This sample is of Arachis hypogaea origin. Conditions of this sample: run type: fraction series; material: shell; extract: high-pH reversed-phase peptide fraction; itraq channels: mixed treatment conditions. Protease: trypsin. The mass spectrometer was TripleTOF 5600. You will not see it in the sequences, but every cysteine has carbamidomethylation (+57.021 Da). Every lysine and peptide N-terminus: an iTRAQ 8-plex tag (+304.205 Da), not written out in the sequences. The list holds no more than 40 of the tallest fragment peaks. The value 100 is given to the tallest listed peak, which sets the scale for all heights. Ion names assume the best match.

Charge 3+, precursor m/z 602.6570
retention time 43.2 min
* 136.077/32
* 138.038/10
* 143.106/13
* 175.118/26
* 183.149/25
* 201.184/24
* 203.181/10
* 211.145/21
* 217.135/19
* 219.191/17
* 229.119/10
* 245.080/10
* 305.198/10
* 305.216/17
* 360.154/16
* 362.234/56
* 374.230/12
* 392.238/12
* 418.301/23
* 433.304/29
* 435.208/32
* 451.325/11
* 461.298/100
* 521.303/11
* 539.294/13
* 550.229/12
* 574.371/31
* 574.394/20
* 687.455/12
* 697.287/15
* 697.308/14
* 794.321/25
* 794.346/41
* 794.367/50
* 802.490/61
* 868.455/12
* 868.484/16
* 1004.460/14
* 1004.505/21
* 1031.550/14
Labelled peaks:
175.118 → y1
435.208 → y3
550.229 → y4
697.287 → y5
794.346 → y6
1004.505 → y8
362.234 → b1
461.298 → b2
574.394 → b3
802.490 → b5
433.304 → a2
183.149 → internal-PL-CO
211.145 → internal-PL
229.119 → internal-LD
360.154 → internal-PFD
Leading candidate: GVILDPLPFDMER
Conf.: very high
Backbone bonds with an ion: 9 of 12
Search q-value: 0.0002
Order not shown by the fragments: L4-D5, P6-L7, M11-E12